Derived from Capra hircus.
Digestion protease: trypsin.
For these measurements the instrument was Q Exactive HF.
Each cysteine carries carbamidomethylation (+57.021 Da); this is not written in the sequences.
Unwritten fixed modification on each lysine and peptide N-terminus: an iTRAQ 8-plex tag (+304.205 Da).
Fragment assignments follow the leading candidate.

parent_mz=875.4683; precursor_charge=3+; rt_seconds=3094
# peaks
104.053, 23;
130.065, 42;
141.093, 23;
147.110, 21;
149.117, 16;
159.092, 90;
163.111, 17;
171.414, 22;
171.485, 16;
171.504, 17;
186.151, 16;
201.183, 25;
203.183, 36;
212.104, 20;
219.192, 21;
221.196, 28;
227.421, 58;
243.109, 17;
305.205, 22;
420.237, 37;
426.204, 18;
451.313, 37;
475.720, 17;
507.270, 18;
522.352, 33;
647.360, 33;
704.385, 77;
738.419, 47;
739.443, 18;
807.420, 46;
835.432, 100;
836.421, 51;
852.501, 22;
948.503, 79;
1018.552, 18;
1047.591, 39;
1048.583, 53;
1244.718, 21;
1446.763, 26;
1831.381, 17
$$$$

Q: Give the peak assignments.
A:
835.432: b5+
159.092: Imm-W
948.503: b6+
704.385: b4+
738.419: y4+
1047.591: b7+
420.237: b1+
451.313: y1+
522.352: y2+
647.360: b3+
104.053: Imm-M
212.104: int(PN)
243.109: int(NQ)

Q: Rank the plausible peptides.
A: DNLGMLVWSPNQNLSEAK, 99%

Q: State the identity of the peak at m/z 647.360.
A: At m/z 647.360 the ion is b3+, which denotes the first 3 residues (DNL), charge 1+.